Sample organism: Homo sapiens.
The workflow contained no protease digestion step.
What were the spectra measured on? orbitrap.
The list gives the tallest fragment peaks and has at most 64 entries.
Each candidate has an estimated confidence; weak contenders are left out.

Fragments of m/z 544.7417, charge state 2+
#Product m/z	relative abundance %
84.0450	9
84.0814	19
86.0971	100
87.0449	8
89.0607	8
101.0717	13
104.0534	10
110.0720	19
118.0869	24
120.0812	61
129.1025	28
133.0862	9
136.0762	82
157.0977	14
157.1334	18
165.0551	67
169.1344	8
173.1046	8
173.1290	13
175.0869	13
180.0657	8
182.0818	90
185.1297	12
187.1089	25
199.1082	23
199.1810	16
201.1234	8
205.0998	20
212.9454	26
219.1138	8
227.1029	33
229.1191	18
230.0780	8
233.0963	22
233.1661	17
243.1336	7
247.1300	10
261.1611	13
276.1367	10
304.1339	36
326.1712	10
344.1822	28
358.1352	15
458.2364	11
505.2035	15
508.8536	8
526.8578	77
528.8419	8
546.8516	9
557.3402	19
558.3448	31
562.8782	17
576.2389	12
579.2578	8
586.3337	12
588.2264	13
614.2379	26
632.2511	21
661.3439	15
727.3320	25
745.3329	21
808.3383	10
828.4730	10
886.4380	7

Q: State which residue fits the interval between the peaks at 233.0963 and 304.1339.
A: Delta = 71.0376; match: alanine (A) (residue mass 71.0371).

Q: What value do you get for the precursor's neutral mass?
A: The value is 1087.469 Da, the product of (m/z − 1.00728) and 2.

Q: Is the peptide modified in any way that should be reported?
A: Nope.

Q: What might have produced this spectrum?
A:
- TMAFQNDVY: 0.98

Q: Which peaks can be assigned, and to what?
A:
84.0450	imm(Q-NH3)
101.0717	imm(Q)
104.0534	imm(M)
120.0812	imm(F)
136.0762	imm(Y)
182.0818	y1
205.0998	a2
233.0963	b2
276.1367	a3
304.1339	b3
358.1352	internal QND
505.2035	internal FQND
579.2578	b5
808.3383	b7

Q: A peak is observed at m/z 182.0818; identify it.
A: m/z 182.0818 is assigned as y1, that is, the last residue (Y), charge 1+.

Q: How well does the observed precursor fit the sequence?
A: The calculated m/z comes out at 544.7395, for an error of +4.0 ppm.

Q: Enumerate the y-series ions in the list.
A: y1.